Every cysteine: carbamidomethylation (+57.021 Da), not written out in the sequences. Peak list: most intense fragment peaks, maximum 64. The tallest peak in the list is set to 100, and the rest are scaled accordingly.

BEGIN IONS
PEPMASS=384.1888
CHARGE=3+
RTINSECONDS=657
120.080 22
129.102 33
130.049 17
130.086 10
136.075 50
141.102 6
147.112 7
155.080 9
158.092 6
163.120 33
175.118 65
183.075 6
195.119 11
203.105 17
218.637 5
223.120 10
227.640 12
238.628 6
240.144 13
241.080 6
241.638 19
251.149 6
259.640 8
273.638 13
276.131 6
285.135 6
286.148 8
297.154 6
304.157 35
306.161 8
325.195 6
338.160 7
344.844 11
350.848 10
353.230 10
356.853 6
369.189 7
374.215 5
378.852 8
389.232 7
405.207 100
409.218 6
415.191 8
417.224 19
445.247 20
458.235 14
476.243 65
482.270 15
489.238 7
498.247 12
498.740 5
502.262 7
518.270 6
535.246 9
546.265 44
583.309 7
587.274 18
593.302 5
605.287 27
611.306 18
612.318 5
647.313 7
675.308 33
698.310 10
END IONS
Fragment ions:
mz,ion
405.207,y3+
175.118,y1+
476.243,y4+
546.265,b4+
304.157,y2+
675.308,b5+
605.287,y5+
417.224,b3+
587.274,y5-H2O+
203.105,y3++
482.270,b4-CH4SO+
458.235,y4-H2O+
273.638,b4++
240.144,b2-CH4SO+
353.230,b3-CH4SO+
415.191,b7-H2O++
286.148,y2-H2O+
389.232,a3+
647.313,a5+
338.160,b5++
502.262,y8++
238.628,y4++
518.270,a4+
158.092,y1-NH3+
Sequences that fit:
1) M[+15.9949]RLEEATER, confident, 99%
Mods: oxidation on M1
Molecular formula: C45H79N15O18S
Calculated monoisotopic mass: 1149.5448 Da
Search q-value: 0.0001
From protein: GYF domain-containing protein gyf-1 (gyf-1, Q09237)
Protein's organism: Caenorhabditis elegans
Neutral mass: 1149.545 Da
Order not shown by the fragments: R2-L3

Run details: The sample was prepared from Caenorhabditis elegans. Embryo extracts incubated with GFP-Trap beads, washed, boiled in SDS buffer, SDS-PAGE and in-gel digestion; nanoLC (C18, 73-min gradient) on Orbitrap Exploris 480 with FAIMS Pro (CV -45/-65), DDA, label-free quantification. Sample conditions: material: embryos; treatment: heat stress (26 °C); extract: GFP-Trap immunoprecipitation. The protease used was trypsin. Which instrument and fragmentation? Orbitrap Exploris 480 and HCD.